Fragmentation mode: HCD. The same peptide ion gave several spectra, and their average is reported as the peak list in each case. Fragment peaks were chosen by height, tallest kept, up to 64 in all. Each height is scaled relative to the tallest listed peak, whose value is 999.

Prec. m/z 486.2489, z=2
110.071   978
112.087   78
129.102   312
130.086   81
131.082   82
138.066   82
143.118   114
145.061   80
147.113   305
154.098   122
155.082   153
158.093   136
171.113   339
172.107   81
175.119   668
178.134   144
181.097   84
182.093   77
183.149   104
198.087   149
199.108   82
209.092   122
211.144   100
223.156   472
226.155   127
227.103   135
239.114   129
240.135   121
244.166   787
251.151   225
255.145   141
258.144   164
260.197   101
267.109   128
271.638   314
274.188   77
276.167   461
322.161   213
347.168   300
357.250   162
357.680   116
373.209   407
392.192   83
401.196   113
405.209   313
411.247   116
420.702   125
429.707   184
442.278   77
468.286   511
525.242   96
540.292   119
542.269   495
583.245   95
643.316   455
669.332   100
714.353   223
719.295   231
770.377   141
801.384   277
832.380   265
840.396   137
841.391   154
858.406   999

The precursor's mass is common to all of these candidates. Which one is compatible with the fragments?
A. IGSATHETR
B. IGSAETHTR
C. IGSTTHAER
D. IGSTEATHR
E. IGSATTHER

Chosen: A (IGSATHETR). Matching the b and y ions to the spectrum gives 15 for A, 12 for B, 9 for C, 9 for D and 13 for E.

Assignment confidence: confident
Peak annotations: [(858.406, "y8"), (110.071, "Imm-H"), (175.119, "y1"), (542.269, "y4"), (276.167, "y2"), (643.316, "y5"), (171.113, "b2"), (271.638, "y4++"), (405.209, "y3"), (801.384, "y7"), (714.353, "y6"), (322.161, "y5++"), (429.707, "y8++"), (258.144, "b3"), (840.396, "y8-H2O"), (158.093, "y1-NH3"), (239.114, "internal-TH"), (267.109, "internal-HE"), (420.702, "y8-H2O++"), (240.135, "b3-H2O"), (357.680, "y6++"), (143.118, "a2"), (401.196, "y7++"), (525.242, "y4-NH3"), (392.192, "y7-H2O++"), (145.061, "internal-GS"), (112.087, "Imm-R-NH3")]